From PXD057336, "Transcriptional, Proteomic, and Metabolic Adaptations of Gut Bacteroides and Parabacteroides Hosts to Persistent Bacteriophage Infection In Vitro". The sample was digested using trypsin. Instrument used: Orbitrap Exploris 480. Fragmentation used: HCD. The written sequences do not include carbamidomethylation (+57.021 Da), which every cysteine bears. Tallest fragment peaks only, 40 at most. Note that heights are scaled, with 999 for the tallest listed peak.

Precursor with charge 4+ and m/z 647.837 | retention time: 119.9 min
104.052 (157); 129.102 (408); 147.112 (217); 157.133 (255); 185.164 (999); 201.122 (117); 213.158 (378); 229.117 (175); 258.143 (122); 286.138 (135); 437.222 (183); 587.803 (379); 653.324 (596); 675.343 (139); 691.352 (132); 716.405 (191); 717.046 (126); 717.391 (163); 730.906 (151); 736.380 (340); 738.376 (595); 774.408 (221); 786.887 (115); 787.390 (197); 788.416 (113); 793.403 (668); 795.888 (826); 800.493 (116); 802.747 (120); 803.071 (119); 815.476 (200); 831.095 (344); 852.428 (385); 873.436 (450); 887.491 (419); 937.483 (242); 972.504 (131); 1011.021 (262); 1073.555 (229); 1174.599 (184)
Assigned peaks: nothing assigned
Leading candidate: no peptide assigned
Precursor neutral mass: 2587.319 Da